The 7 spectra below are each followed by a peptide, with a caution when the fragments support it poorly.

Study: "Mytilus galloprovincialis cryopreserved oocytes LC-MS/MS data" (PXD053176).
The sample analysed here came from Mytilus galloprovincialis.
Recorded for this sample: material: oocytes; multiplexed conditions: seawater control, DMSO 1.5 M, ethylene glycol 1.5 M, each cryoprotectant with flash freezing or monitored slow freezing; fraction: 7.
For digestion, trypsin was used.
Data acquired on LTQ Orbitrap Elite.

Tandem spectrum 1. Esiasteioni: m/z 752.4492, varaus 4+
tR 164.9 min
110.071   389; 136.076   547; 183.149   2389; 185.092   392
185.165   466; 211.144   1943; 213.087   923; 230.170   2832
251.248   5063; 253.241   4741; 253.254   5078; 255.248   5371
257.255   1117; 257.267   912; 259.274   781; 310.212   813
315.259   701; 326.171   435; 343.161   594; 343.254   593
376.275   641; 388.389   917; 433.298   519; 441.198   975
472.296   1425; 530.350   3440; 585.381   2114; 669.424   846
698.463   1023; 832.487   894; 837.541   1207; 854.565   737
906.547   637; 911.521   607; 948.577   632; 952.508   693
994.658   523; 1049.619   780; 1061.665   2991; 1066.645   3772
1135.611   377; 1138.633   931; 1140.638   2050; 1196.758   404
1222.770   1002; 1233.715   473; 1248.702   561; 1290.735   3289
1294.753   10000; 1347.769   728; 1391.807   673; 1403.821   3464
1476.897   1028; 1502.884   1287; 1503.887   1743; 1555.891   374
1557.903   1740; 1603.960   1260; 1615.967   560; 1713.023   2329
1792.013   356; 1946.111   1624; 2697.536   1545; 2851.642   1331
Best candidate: [TMT6plex]-IEIIRPDLDPIVLGGDIVYRPGK[TMT6plex] (moderate)
Assigned peaks:
ion	m/z
b9	1294.75
b7	1066.65
y11	1403.82
y3	530.35
y10	1290.74
y7	1061.67
intact tag	230.17
int(PI-CO)	183.15
y14	1713.02
b3	585.38
int(PI)	211.14
parent++	1503.89
b16	1946.11
b2	472.30
y12	1502.88
b12	1603.96
b5-NH3	837.54
b4	698.46
int(PDLD)	441.20
int(PD)	213.09
y5-NH3	832.49
y4-NH3	669.42
int(PIV)	310.21
b7-NH3	1049.62
b5	854.57
a1	315.26
b10	1391.81
y1	376.28
y6	948.58
int(LGGD)	343.16
b1	343.25
y13	1615.97
immonium Y	136.08
y2	433.30
y9	1233.72
int(PDL)	326.17
int(PD-CO)	185.09

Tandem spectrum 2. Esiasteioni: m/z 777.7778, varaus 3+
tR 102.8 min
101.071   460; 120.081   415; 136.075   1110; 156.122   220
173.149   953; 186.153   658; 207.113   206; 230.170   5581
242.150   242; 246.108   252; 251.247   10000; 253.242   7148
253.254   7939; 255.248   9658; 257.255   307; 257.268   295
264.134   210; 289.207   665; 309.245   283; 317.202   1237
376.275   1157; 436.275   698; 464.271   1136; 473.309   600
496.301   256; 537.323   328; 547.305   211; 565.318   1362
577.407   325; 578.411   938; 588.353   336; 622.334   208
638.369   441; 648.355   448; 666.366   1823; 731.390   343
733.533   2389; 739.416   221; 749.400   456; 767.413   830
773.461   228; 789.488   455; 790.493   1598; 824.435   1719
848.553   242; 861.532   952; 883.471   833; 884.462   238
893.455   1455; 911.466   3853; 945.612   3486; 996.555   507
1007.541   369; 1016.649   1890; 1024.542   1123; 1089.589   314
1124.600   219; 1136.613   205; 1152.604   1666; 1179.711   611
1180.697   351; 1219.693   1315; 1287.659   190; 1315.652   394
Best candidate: [TMT6plex]-SFTTTGSLQYAPDK[TMT6plex]K[TMT6plex] (moderate)
Assigned peaks:
ion	m/z
intact tag	230.17
b7	911.47
y4	945.61
y2	733.53
y5	1016.65
b4	666.37
b6	824.44
b9	1152.60
b7-H2O	893.46
b3	565.32
b1	317.20
y1	376.28
b2	464.27
b8	1024.54
immonium Y	136.08
a7	883.47
b5	767.41
a2	436.28
a1	289.21
y6	1179.71
y4++	473.31
a8	996.56
immonium Q	101.07
b5-H2O	749.40
b4-H2O	648.36
a4	638.37
immonium F	120.08
a3	537.32
int(TGS)	246.11
y3	848.55
a5	739.42
b3-H2O	547.31

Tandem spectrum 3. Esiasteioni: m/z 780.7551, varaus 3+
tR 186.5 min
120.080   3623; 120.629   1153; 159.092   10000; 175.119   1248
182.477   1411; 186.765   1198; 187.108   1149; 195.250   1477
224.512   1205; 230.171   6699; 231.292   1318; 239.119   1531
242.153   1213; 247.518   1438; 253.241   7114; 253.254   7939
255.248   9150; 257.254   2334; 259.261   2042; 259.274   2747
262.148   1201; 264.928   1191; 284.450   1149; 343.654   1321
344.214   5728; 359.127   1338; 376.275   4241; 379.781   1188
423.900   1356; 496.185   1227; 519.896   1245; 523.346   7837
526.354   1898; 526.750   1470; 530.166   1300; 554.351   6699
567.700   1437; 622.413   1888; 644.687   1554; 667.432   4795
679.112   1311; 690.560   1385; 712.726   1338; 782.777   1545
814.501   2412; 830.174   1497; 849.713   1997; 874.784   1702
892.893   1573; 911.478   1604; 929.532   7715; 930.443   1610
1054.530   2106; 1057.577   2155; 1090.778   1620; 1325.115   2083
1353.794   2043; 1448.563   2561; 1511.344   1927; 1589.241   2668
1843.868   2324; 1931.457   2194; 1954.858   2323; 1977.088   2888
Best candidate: [TMT6plex]-NPILFDQWSVEC[Carbamidomethyl]VFK[TMT6plex] (moderate)
Assigned peaks:
ion	m/z
immonium W	159.09
y2	523.35
b6	929.53
intact tag	230.17
b3	554.35
b1	344.21
b4	667.43
y1	376.28
immonium F	120.08
b5	814.50
b7	1057.58
a3	526.35
y3	622.41
y5	911.48

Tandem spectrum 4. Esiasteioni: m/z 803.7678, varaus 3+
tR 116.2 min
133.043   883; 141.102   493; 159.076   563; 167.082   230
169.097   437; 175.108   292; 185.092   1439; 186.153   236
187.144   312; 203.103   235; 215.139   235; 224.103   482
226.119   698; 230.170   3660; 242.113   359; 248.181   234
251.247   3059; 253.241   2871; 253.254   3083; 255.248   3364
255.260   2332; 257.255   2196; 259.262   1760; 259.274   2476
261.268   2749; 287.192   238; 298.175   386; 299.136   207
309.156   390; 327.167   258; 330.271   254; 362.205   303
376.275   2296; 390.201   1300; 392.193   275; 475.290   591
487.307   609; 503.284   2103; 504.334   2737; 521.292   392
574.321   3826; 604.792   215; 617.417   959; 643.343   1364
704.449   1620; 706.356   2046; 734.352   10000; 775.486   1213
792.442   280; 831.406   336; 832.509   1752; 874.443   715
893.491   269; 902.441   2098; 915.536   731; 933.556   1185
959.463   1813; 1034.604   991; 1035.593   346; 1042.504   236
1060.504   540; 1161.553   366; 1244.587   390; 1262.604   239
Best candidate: [TMT6plex]-C[Carbamidomethyl]IAC[Carbamidomethyl]PAGTTTLTTGASLQK[TMT6plex] (moderate)
Assigned peaks:
ion	m/z
b4	734.35
b3	574.32
intact tag	230.17
y2	504.33
y1	376.28
b2	503.28
b6	902.44
a4	706.36
b7	959.46
y6	832.51
y4	704.45
int(TT-H2O)	185.09
b1	390.20
y5	775.49
y7	933.56
y8	1034.60
y3	617.42
immonium C(cam)	133.04
y7-H2O	915.54
a6	874.44
int(PAG)	226.12
y2-NH3	487.31
a2	475.29
int(GT)	159.08
b8	1060.50
int(PA-CO)	141.10
int(PA)	169.10
b10-H2O	1244.59
b9	1161.55
b5	831.41
int(TL-CO)	187.14
a1	362.21
int(TT-CO)	175.11
int(PAGT)	327.17
b10	1262.60
b8-H2O	1042.50
int(TT)	203.10
int(TL)	215.14

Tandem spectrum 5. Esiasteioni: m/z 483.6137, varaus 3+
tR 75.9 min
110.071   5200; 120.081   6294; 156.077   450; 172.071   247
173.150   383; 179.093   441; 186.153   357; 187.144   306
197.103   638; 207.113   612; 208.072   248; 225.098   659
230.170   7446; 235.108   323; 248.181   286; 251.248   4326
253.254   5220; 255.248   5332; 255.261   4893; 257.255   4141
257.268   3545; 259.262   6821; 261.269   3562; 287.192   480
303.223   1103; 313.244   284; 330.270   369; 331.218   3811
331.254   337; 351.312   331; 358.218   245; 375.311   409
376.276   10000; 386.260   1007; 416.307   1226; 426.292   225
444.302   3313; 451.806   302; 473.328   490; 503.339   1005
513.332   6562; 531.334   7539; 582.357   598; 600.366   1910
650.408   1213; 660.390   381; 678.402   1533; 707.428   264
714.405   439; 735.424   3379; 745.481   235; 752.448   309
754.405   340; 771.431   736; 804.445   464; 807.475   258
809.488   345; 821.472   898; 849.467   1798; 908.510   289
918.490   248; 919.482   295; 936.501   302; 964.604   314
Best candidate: [TMT6plex]-TISFGNSHK[TMT6plex] (moderate)
Assigned peaks:
ion	m/z
y1	376.28
b3	531.33
intact tag	230.17
y2	513.33
immonium F	120.08
immonium H	110.07
b1	331.22
b5	735.42
b2	444.30
y3	600.37
b6	849.47
b4	678.40
a2	416.31
a4	650.41
a1	303.22
a3	503.34
a6	821.47
y5	771.43
int(SH)	225.10
int(SH-CO)	197.10
int(SF-CO)	207.11
y3-H2O	582.36
y4	714.41
b4-H2O	660.39
y5-NH3	754.41
int(SF)	235.11
b7	936.50
a7	908.51
a5	707.43
int(GN)	172.07
b2-H2O	426.29

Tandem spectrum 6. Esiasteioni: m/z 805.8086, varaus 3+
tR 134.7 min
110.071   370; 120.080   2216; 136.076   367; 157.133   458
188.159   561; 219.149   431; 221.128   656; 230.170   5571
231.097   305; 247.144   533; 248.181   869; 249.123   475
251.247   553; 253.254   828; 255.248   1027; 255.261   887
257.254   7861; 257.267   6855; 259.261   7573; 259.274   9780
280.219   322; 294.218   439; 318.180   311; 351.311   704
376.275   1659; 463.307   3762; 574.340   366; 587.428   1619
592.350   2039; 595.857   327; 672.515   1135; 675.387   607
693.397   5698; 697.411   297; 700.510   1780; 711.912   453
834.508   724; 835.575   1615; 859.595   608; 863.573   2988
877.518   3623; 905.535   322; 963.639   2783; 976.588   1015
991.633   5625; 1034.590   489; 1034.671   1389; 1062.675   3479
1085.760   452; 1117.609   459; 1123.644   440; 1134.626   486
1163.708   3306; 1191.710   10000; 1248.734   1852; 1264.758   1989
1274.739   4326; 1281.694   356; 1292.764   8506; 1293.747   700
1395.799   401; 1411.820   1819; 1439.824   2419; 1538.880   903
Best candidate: [TMT6plex]-K[TMT6plex]LYQAETFVAITESK[TMT6plex] (moderate)
Assigned peaks:
ion	m/z
b6	1191.71
b7	1292.76
y4	693.40
b4	991.63
intact tag	230.17
b7-H2O	1274.74
y2	463.31
y6	877.52
b5	1062.68
b3	863.57
a4	963.64
b8	1439.82
immonium F	120.08
y3	592.35
a7	1264.76
b2	700.51
y1	376.28
b1	587.43
a3	835.58
a5	1034.67
a2	672.52
y7	976.59
int(TF-CO)	221.13
y4-H2O	675.39
int(FV)	247.14
int(TF)	249.12
y8	1123.64
b1++	294.22
int(FV-CO)	219.15
immonium Y	136.08
y3-H2O	574.34
int(FVA)	318.18
int(ET)	231.10

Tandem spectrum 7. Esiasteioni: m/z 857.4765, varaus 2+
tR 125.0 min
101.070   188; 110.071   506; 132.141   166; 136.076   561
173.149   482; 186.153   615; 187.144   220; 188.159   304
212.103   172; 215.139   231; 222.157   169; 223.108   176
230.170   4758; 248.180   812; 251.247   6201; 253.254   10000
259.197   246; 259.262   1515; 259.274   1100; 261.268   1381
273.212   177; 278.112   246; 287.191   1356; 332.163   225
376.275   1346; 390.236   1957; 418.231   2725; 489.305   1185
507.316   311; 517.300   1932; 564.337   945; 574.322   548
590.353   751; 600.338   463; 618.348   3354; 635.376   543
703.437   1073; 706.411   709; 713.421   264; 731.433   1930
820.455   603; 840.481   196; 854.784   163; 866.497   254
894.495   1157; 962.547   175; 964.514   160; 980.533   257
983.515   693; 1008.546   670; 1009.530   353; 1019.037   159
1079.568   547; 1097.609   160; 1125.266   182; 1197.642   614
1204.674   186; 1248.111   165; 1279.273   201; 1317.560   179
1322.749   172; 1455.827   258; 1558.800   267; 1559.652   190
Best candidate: [TMT6plex]-GMVTIYNAAGMK[TMT6plex] (moderate)
Assigned peaks:
ion	m/z
intact tag	230.17
b4	618.35
b2	418.23
a2	390.24
b3	517.30
b5	731.43
b1	287.19
y1	376.28
a3	489.31
b6	894.50
a5	703.44
y3	564.34
a4	590.35
y5	706.41
y7	983.52
b7	1008.55
y9	1197.64
y6	820.46
immonium Y	136.08
b8	1079.57
y4	635.38
b4-H2O	600.34
y2	507.32
b5-H2O	713.42
a6	866.50
a1	259.20
int(YN)	278.11
int(TI)	215.14
int(MVT)	332.16
int(TI-CO)	187.14